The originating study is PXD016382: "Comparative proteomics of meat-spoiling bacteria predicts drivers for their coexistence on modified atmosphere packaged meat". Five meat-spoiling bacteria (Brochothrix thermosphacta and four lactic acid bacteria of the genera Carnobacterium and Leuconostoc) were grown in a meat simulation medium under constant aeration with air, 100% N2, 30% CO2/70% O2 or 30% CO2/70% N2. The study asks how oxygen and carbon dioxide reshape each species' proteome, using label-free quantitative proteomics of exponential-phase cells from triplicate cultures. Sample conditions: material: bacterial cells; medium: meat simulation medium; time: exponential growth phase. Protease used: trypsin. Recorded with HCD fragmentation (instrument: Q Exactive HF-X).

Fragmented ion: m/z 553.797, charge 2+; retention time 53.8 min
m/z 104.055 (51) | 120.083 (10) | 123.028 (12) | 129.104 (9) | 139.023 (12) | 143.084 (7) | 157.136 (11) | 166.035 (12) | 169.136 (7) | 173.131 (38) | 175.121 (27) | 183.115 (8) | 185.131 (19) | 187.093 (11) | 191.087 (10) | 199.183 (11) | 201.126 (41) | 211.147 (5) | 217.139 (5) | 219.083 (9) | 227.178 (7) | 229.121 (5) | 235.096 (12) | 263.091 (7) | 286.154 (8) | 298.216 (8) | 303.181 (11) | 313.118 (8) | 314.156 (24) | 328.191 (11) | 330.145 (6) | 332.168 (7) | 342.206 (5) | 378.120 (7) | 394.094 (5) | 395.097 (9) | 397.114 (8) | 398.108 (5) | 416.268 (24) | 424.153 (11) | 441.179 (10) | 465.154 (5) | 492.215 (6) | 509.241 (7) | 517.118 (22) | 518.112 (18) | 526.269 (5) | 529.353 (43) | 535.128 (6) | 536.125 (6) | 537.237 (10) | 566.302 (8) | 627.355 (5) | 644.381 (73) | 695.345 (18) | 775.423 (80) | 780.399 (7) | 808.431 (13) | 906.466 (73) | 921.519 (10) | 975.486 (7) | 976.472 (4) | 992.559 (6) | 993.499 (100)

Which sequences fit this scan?
ISMMDIIQR, probability 99%

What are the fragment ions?
993.499 is y8+ | 775.423 is y6+ | 906.466 is y7+ | 644.381 is y5+ | 104.055 is imm(M) | 529.353 is y4+ | 201.126 is b2+ | 173.131 is a2+ | 175.121 is y1+ | 416.268 is y3+ | 314.156 is b3-H2O+ | 235.096 is int. MM-CO | 303.181 is y2+ | 199.183 is int. II-CO | 191.087 is int. SM-CO | 219.083 is int. SM | 183.115 is b2-H2O+ | 286.154 is y2-NH3+ | 378.120 is int. MMD | 227.178 is int. II | 263.091 is int. MM | 332.168 is b3+ | 975.486 is y8-H2O+ | 342.206 is int. DII | 627.355 is y5-NH3+ | 465.154 is int. SMMD | 229.121 is int. DI | 976.472 is y8-NH3+
Probable second peptide in the scan: IALIELYDR (2+, m/z 553.32): 185.131 is b2+ | 298.216 is b3+ | 566.302 is y4+ | 695.345 is y5+ | 808.431 is y6+ | 921.519 is y7+ | 992.559 is y8+